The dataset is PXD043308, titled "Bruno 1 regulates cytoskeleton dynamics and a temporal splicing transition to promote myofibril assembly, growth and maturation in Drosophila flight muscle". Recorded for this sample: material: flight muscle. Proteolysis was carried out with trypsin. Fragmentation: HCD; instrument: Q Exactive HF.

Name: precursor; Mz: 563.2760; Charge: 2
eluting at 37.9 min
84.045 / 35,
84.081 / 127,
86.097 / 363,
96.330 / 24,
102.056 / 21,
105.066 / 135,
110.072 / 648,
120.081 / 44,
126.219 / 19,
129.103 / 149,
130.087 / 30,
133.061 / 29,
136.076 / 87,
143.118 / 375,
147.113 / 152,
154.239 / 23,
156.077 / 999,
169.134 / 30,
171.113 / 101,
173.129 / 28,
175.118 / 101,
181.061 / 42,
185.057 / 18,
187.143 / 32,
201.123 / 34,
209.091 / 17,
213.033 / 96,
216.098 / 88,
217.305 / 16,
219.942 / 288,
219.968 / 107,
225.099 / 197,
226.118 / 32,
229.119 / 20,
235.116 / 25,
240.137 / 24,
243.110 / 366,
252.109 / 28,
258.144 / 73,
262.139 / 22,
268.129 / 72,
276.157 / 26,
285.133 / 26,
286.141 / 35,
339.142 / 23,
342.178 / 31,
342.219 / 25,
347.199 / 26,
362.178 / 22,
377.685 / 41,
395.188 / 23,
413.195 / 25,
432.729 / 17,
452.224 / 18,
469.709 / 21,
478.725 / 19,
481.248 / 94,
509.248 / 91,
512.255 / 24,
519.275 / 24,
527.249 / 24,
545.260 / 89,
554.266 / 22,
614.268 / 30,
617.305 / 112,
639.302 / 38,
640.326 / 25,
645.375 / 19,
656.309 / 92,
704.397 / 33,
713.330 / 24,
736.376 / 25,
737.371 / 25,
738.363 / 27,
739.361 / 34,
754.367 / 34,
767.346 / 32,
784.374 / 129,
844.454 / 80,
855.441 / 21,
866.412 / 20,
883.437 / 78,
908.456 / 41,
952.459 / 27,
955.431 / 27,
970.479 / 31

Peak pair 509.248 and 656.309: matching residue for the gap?
The difference is 147.061, which corresponds to phenylalanine (F), residue mass 147.068.

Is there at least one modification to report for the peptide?
No, nothing to report.

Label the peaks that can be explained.
| m/z | ion |
|---|---|
| 156.08 | y1 +H |
| 243.11 | y2 +S |
| 342.18 | y3 +V |
| 617.31 | y5 +FQ |
| 754.37 | y6 +H |
| 377.69 | y6++ |
| 955.43 | y8 +SN |
| 171.11 | b2 +GL |
| 258.14 | b3 +S |
| 509.25 | b5 +NH |
| 656.31 | b6 +F |
| 784.37 | b7 +Q |
| 883.44 | b8 +V |
| 970.48 | b9 +S |
| 225.10 | y2-H2O |
| 452.22 | y4-H2O |
| 469.71 | y8-NH3++ |
| 240.14 | b3-H2O |
| 767.35 | b7-NH3 |
| 866.41 | b8-NH3 |
| 952.46 | b9-H2O |
| 143.12 | a2 |
| 481.25 | a5 |
| 554.27 | parent-H2O++ |
| 173.13 | LS-CO internal |
| 201.12 | LS internal |
| 252.11 | NH internal |
| 285.13 | HF internal |
| 339.14 | SNH internal |
| 413.20 | HFQ internal |
| 84.05 | imm(Q-NH3) |
| 86.10 | imm(L/I) |
| 110.07 | imm(H) |
| 120.08 | imm(F) |

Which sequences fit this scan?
{"GLSNHFQVSH": "99%"}

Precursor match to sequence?
The computed m/z is 563.2754; the error is therefore +1.0 ppm.

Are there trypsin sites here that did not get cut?
None.